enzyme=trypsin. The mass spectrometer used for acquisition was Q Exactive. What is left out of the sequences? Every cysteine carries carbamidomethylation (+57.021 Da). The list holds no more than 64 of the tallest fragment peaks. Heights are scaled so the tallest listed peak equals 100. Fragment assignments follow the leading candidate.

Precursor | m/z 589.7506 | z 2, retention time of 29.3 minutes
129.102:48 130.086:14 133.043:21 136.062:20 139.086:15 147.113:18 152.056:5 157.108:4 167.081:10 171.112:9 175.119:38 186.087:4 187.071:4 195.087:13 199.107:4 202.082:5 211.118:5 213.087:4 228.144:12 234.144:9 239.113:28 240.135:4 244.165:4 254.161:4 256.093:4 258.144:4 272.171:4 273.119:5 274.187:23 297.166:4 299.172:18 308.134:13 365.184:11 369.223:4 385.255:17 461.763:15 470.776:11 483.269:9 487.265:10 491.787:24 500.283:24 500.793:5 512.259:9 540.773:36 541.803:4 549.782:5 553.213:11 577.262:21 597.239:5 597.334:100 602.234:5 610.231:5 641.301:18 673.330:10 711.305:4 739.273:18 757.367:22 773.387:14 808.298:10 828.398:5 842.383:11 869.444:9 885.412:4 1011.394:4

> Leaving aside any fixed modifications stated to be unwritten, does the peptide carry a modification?
Yes - phosphorylation on S3.

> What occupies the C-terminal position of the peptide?
Lysine, i.e. K.

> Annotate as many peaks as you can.
- 129.102: y1-H2O+
- 130.086: y1-NH3+
- 147.113: y1+
- 211.118: a2+
- 234.144: y2+
- 239.113: b2+
- 308.134: b3-H3PO4+
- 365.184: y3+
- 577.262: y5+
- 602.234: b5+
- 773.387: y7+

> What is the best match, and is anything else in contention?
THS[Phospho]PVPDMSK
ID confidence: almost certain, 98%